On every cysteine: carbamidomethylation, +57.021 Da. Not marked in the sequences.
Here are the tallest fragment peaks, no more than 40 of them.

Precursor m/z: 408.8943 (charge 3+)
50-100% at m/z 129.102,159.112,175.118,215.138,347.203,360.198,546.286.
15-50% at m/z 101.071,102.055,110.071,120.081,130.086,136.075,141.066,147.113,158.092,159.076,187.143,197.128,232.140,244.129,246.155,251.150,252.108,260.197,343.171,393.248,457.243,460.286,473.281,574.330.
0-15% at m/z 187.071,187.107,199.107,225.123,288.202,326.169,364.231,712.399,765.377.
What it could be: {"IIHNTGEITAR": 0.99}
Formula: C52H89N17O17
Precursor error: -0.9 ppm
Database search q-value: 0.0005
Protein's organism: Salmo salar
Neutral mass: 1223.661 Da
Order not shown by the fragments: I1-H3, N4-E7
What each peak is: [(347.20, "y3"), (175.12, "y1"), (460.29, "y4"), (110.07, "immonium H"), (158.09, "y1-NH3"), (102.06, "immonium E"), (246.16, "y2"), (364.23, "b3")]

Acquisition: organism=Salmo salar. Sample conditions: material: blood serum. Enzymatic digestion was performed using trypsin. MS instrument: Q Exactive | fragmentation: HCD.